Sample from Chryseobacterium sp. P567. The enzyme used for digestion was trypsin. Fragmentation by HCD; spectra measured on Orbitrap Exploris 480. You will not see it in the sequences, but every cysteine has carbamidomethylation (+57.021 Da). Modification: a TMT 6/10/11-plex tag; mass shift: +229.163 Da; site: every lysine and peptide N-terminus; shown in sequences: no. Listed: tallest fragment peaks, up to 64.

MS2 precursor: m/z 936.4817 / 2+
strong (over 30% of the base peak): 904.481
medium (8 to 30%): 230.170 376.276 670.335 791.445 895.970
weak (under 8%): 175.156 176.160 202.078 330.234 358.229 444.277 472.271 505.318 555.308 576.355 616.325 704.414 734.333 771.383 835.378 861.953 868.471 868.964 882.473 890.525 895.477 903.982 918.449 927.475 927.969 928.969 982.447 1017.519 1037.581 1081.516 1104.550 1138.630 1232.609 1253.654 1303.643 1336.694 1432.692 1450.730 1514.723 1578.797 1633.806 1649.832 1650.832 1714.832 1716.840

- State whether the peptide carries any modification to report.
  Yes, it has oxidation on M3.

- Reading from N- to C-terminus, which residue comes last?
  Lysine, written K.

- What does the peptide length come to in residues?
  The peptide has 12 residues.

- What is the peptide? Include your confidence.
  QNM[Oxidation]DTFVSQAEK
Estimated probability: 0.99

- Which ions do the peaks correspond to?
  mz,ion
904.481,prec-CH4SO²⁺
230.170,whole tag
791.445,y5
376.276,y1
670.335,b4-CH4SO
1138.630,y8
358.229,b1
444.277,a2
576.355,y3
1037.581,y7
505.318,y2
1017.519,b7-CH4SO
918.449,b6-CH4SO
1450.730,y11-CH4SO
330.234,a1
472.271,b2
927.969,prec-NH3²⁺
734.333,b4
704.414,y4
1432.692,b11-CH4SO
1253.654,y9
771.383,b5-CH4SO
1336.694,y10-CH4SO
1081.516,b7
1232.609,b9-CH4SO
982.447,b6
1104.550,b8-CH4SO
927.475,prec-H2O²⁺
1303.643,b10-CH4SO
835.378,b5
555.308,b3-CH4SO
1514.723,y11

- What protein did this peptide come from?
  Tetratricopeptide repeat protein (AOB46_18890, A0A0N0IUH0, Chryseobacterium indologenes), residues 325 to 336.